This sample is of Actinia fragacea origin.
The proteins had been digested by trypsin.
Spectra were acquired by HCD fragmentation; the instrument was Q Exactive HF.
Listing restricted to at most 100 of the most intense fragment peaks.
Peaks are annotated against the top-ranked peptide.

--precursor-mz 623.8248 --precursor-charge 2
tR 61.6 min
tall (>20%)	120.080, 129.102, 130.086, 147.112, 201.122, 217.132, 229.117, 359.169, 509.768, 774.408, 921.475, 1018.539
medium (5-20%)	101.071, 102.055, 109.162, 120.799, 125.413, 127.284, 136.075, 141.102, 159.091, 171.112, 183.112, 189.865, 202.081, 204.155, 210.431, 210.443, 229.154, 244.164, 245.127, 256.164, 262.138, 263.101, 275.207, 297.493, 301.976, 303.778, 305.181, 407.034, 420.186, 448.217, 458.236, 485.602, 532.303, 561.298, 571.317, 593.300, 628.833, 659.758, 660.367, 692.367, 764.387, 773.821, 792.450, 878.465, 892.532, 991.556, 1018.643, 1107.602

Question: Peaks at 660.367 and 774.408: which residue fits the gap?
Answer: The gap equals 114.041 and corresponds to asparagine (N), which has a residue mass of 114.043.

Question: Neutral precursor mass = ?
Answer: Applying (m/z − 1.00728) × 2 yields 1245.635 Da.

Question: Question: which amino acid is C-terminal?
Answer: Lysine (K).

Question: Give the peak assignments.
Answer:
- 147.112: y1
- 262.138: y2
- 448.217: y3
- 561.298: y4
- 660.367: y5
- 774.408: y6
- 921.475: y7
- 1018.539: y8
- 509.768: y8++
- 229.117: b2
- 129.102: y1-H2O
- 130.086: y1-NH3
- 201.122: a2
- 217.132: internal PF-CO
- 245.127: internal PF
- 359.169: internal PFN
- 458.236: internal PFNV
- 571.317: internal PFNVL
- 102.055: imm. E
- 120.080: imm. F
- 159.091: imm. W

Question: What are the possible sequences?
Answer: {"VEPFNVLWDK": "high, 99%"}

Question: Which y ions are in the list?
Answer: y1, y2, y3, y4, y5, y6, y7 and y8.

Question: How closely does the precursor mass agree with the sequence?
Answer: The error is -3.5 ppm, given a calculated m/z of 623.8270.

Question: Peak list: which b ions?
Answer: b2.

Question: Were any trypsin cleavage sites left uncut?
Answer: No, none.